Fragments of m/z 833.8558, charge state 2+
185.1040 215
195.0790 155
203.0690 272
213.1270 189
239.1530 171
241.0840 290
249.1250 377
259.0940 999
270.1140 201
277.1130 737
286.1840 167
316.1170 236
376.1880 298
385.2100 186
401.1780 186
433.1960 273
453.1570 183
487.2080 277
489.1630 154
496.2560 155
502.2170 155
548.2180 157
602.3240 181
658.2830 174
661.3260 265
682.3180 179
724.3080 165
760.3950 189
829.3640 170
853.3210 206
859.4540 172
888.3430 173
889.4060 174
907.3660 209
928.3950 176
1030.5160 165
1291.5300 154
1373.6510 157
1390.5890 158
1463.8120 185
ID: FEVLDGVEDAEGEEE
Assignment confidence: probable, 90%
Modifications: none; Formula: C70H103N15O32; Calculated monoisotopic mass: 1665.6894 Da; Mass error: +4.6 ppm; Bond coverage: 6 of 14; Source protein: Peptidyl-prolyl cis-trans isomerase FKBP8 (FKBP8, Q14318); Location: 24-38; Organism: Homo sapiens; Measured neutral mass: 1665.697 Da
Fragment ions: 249.1250 a2; 259.0940 y2-H2O; 277.1130 b2; 316.1170 int EDA; 376.1880 b3; 385.2100 int VLDG; 661.3260 b6; 760.3950 b7; 889.4060 b8; 1291.5300 y12; 1390.5890 b13

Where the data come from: The specimen is from Homo sapiens. Recorded for this sample: run type: fraction series; strain: IHW09063; material: HLA-homozygous B lymphoblastoid cells; medium: RPMI with 15% fetal bovine serum and sodium pyruvate; extract: HLA-DQ-bound peptides (SPVL3 antibody affinity eluate); fraction: RP-HPLC fraction 22. Measurement was carried out with no protease digestion. Instrument for these spectra: TripleTOF 5600.